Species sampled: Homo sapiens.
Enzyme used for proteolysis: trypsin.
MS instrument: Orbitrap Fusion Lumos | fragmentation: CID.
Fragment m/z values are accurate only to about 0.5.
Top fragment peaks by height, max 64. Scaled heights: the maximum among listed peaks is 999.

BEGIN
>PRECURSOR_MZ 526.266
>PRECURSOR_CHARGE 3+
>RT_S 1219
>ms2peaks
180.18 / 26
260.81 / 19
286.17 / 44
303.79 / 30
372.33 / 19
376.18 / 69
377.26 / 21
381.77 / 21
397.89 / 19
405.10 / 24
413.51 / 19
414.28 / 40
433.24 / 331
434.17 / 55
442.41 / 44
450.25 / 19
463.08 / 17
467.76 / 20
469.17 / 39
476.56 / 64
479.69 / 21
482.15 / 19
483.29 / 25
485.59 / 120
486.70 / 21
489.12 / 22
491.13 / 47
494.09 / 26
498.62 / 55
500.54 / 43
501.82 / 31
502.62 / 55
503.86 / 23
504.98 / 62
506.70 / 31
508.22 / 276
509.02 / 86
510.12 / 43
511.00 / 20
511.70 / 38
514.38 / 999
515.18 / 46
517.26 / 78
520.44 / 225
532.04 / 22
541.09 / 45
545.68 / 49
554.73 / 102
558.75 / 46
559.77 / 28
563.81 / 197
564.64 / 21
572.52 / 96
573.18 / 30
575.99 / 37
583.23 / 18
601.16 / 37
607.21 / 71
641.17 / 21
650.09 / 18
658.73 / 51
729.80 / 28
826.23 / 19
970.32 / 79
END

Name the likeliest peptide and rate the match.
1) LM(+15.99)ELHGEGSSSGK(+229.16)	near certain

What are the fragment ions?
| m/z | ion |
|---|---|
| 433.24 | y(2) |
| 607.21 | y(4) |
| 469.17 | y(8)^2 |
| 658.73 | y(11)^2 |
| 826.23 | b(7) |
| 970.32 | b(9) |
| 485.59 | b(9)^2 |
| 572.52 | b(11)^2 |
| 601.16 | b(12)^2 |
| 563.81 | b(11)-H2O^2 |
| 434.17 | y(2) isotope |

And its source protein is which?
Small ribosomal subunit protein eS1 (RPS3A, P61247), residues 228 to 240.

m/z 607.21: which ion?
The peak at m/z 607.21 is y(4): the last 4 residues (SSGK), charge 1+.

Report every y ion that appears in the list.
y2, y4, y8 and y11.

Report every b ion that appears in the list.
b7, b9, b11 and b12.